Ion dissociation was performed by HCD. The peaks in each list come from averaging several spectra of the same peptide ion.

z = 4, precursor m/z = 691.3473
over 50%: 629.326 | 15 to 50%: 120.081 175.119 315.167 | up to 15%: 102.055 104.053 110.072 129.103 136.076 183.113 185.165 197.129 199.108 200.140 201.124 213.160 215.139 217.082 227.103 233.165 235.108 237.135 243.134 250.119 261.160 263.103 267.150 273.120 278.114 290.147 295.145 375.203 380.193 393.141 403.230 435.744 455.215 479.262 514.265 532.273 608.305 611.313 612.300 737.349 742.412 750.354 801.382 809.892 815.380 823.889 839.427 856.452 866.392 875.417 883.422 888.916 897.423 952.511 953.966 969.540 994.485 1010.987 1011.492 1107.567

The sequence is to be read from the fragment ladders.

The precursor at m/z 691.3473, charge 4+, has a neutral mass of 2761.360 Da.

y series, C-terminal residue first, counted from water plus a proton (19.018):
y1 175.119: +156.101 = R
y2 290.147: +115.028 = D
y3 403.230: +113.083 = L/I
y4 532.273: +129.043 = E
y5 629.326: +97.053 = P
y6 742.412: +113.086 = L/I
y7 856.452: +114.040 = N
y8 969.540: +113.088 = L/I
From: last y ion; to: whole peptide (MH+); difference: 1792.83 = a gap (residues unknown)

b series from the N-terminal end, starting value H+ (1.007):
b2 243.134: +242.127 = possibly E + L/I, or K + N
b3 380.193: +137.059 = H
b4 479.262: +99.069 = V
b5 608.305: +129.043 = E
b6 737.349: +129.044 = E
b7 866.392: +129.043 = E
b8 994.485: +128.093 = K
b9 1107.567: +113.082 = L/I

The complement of y 969.540 lies 686.27 from b 1107.567: a gap (residues unknown)

What the steps support is [gap 242.127]HVEEEKL[gap 686.27]LNLPELDR; they leave the rest open. I and L are not distinguished.

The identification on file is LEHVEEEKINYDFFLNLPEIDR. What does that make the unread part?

242.127 = LE (calculated 242.127)
686.27 = NYDFF (calculated 686.270)
Whole peptide: calculated 2761.360 Da, measured 2761.360.

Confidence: 0.99
Fragment assignments: 175.119 is y1, 290.147 is y2, 403.230 is y3, 532.273 is y4, 629.326 is y5, 315.167 is y5 2+, 742.412 is y6, 856.452 is y7, 969.540 is y8, 243.134 is b2, 380.193 is b3, 479.262 is b4, 608.305 is b5, 737.349 is b6, 866.392 is b7, 994.485 is b8, 1107.567 is b9, 611.313 is b10 2+, 750.354 is b12 2+, 823.889 is b13 2+, 897.423 is b14 2+, 953.966 is b15 2+, 1010.987 is b16 2+, 273.120 is y2-NH3, 514.265 is y4-H2O, 612.300 is y5-NH3, 839.427 is y7-NH3, 952.511 is y8-NH3, 815.380 is b13-NH3 2+, 888.916 is b14-NH3 2+, 215.139 is a2, 199.108 is int(PE-CO), 227.103 is int(PE), 233.165 is int(FL-CO), 235.108 is int(DF-CO), 237.135 is int(HV), 250.119 is int(NY-CO), 261.160 is int(FL), 263.103 is int(DF), 267.150 is int(FF-CO), 278.114 is int(NY), 295.145 is int(FF), 375.203 is int(FLN), 393.141 is int(NYD), 455.215 is int(PEID), 102.055 is imm. E, 110.072 is imm. H, 120.081 is imm. F, 136.076 is imm. Y, 1011.492 is b16 2+ iso1